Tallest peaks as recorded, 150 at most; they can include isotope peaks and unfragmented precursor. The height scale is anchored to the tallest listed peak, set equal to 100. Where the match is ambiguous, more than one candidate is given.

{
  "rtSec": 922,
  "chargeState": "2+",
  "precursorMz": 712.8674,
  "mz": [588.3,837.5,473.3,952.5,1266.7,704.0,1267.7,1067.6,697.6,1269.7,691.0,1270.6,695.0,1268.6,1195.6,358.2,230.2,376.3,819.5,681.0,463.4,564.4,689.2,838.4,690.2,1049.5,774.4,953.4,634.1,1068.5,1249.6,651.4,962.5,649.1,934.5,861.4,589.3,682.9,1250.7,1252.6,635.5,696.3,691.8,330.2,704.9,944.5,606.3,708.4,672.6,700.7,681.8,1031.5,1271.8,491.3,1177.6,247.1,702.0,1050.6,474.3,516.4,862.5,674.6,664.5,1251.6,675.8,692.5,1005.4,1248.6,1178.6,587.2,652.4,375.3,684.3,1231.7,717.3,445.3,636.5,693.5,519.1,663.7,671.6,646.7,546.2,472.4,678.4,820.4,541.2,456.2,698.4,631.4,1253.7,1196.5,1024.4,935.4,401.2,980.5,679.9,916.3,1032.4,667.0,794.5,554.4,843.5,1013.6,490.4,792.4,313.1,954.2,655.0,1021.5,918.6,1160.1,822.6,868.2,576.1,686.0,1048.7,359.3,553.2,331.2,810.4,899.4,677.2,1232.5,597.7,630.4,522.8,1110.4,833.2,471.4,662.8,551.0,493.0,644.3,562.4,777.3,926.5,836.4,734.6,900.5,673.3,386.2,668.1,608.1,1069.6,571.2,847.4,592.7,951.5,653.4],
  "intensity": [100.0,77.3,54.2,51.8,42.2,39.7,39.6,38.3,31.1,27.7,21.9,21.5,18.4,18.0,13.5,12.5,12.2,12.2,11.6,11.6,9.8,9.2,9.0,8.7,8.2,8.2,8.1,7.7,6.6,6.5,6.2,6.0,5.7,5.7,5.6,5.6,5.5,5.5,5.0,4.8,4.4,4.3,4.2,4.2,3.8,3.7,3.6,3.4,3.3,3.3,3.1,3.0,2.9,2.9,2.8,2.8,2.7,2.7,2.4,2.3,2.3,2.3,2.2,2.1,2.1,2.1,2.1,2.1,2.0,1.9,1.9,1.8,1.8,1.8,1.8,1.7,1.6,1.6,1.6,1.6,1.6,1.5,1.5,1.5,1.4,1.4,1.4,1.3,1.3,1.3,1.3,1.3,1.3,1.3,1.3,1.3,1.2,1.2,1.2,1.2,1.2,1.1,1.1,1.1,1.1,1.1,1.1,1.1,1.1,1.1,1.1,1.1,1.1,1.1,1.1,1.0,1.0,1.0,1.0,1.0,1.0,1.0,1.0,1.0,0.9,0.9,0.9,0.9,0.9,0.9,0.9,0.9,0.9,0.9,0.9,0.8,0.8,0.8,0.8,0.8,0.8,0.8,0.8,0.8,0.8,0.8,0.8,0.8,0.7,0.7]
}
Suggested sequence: (+229.16)-QDDEGSTSK(+229.16)
Estimated confidence: 0.99
PTMs: a TMT 6/10/11-plex tag on the N-terminus and a TMT 6/10/11-plex tag on K9
Elemental formula: C52[13C]8H99N13[15N]2O24
Monoisotopic mass: 1423.7196 Da
Precursor error: +0.4 ppm
Matched intensity: 52%
Residues the ladder does not order: none
Assignments:
ion	m/z
a1+	330.2
b1+	358.2
b1+ iso1	359.3
y1+	376.3
y2+	463.4
b2+	473.3
b2+ iso1	474.3
y3+	564.4
b3+	588.3
b3+ iso1	589.3
y4+	651.4
y4+ iso1	652.4
precursor-H2O++	704.0
y5+	708.4
b5+	774.4
y6-H2O+	819.5
y6-H2O+ iso1	820.4
y6+	837.5
y6+ iso1	838.4
b6+	861.4
b6+ iso1	862.5
b7-H2O+	944.5
y7+	952.5
y7+ iso1	953.4
b7+	962.5
b8-H2O+	1031.5
b8-H2O+ iso1	1032.4
b8+ or y8-H2O+	1049.5
y8+	1067.6
y8+ iso1	1068.5

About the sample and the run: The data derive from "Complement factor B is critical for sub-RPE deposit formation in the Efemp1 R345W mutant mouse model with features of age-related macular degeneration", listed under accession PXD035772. The material is from Mus musculus. Proteins were proteolysed with trypsin. The mass spectrometer used was Orbitrap Fusion Lumos, with CID as the fragmentation method. Fragment tolerance: 0.5 m/z.